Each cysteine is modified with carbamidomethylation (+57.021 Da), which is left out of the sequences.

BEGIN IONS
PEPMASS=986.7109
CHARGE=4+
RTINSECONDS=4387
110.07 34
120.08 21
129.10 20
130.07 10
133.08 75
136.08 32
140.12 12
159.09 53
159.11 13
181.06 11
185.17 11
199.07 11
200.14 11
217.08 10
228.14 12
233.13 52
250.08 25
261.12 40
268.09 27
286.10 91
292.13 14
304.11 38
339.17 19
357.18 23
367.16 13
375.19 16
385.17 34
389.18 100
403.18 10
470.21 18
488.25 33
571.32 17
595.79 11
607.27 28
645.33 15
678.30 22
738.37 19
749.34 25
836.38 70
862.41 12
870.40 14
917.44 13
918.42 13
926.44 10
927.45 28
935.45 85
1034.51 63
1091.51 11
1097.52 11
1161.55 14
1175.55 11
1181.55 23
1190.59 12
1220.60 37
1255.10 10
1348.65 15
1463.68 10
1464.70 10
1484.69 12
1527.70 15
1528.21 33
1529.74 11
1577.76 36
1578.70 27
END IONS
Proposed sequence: ESSVPYQVSLNAGYHFCGGSLINDQWVVSAAHCYK (probable)
Modified residues: only the fixed ones
Chemical formula: C175H255N47O54S2
Mass error: +1.3 ppm
From protein: Anionic trypsin-2 (Prss2, P07146)
Location: 32-66
Species: Mus musculus
Measured neutral mass: 3942.814 Da
Order taken from the database: E1-S2, P5-V8, S9-N23, C33-K35
Fragment ions:
470.21: y3
607.27: y4
678.30: y5
749.34: y6
836.38: y7
935.45: y8
1034.51: y9
1220.60: y10
1348.65: y11
1463.68: y12
1527.70: y27²⁺
217.08: b2
304.11: b3
403.18: b4
129.10: y1-H2O
917.44: y8-H2O
918.42: y8-NH3
199.07: b2-H2O
286.10: b3-H2O
385.17: b4-H2O
1175.55: b22-NH3²⁺
375.19: a4
200.14: internal QV-CO
228.14: internal QV
233.13: internal PY-CO
261.12: internal PY
292.13: internal YQ
389.18: internal PYQ
488.25: internal VPYQ
110.07: imm. H
120.08: imm. F
136.08: imm. Y
159.09: imm. W
1528.21: y27²⁺ isotope

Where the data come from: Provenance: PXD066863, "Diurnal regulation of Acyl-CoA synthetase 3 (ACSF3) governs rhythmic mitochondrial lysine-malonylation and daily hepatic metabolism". Sample origin: Mus musculus. The study asks how the mitochondrial enzyme ACSF3 drives daily rhythms of protein lysine malonylation and hepatic metabolism. Livers from control shRNA and Acsf3 knockdown mice were collected around the clock, spiked with a common heavy SILAC liver reference, and malonylated peptides were enriched and quantified. Digestion: trypsin. For these measurements the instrument was Orbitrap Exploris 480 and fragmentation was done by HCD.